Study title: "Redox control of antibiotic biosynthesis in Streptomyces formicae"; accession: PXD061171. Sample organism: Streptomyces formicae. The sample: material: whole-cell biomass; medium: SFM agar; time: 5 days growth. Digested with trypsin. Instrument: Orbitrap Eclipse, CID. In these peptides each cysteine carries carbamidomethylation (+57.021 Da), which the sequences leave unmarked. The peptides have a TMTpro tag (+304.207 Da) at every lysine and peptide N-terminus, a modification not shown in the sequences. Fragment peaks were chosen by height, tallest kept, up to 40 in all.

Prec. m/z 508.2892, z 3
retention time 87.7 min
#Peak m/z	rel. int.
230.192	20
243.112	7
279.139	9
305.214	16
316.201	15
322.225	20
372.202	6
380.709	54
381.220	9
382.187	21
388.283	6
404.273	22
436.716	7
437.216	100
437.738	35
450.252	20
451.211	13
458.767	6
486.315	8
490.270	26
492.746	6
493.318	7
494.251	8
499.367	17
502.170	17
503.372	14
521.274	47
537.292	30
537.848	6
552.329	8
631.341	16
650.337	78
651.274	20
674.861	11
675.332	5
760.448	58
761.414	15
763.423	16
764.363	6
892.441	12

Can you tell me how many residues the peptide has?
10 amino acid residues.

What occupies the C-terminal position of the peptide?
Arginine [R].

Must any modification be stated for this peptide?
Modifications to report: none.

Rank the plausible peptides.
VVQELEAQFR
Conf.: firm

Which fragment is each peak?
tag ion = 305.214 | b1+ = 404.273 | y7-H2O++ = 437.738 | y3+ = 450.252 | y4+ = 521.274 | y5+ = 650.337 | b4+ = 760.448 | y6+ = 763.423 | y7+ = 892.441